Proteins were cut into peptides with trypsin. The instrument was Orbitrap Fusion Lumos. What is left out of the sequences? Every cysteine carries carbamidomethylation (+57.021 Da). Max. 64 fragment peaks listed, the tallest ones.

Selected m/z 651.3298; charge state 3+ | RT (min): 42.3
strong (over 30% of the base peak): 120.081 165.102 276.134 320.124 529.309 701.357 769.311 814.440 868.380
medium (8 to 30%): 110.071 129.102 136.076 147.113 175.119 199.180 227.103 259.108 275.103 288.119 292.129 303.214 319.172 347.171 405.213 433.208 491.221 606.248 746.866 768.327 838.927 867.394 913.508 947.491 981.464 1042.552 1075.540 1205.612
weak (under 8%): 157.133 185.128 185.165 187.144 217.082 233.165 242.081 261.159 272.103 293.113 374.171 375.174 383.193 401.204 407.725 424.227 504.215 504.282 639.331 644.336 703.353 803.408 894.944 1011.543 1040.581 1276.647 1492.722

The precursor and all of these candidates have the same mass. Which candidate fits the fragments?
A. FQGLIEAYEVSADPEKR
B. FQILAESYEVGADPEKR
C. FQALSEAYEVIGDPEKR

C, FQALSEAYEVIGDPEKR. b and y ions with a match: 6 for A, 6 for B and 18 for C.

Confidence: 99%
Explained peaks: 120.081 [F immonium], 136.076 [Y immonium], 157.133 [AL-28 internal], 175.119 [y1], 185.128 [AL internal], 217.082 [SE internal], 227.103 [PE internal], 259.108 [b2-17], 275.103 [YE-18 internal], 276.134 [b2], 288.119 [SEA internal], 293.113 [YE internal], 303.214 [y2], 319.172 [a3], 347.171 [b3], 383.193 [IGDP internal], 401.204 [ALSE internal], 407.725 [y7^2], 529.309 [y4], 644.336 [y5], 701.357 [y6], 703.353 [y12^2], 746.866 [y13^2], 803.408 [y14^2], 814.440 [y7], 838.927 [y15^2], 913.508 [y8], 1042.552 [y9], 1205.612 [y10], 1276.647 [y11], 1492.722 [y13]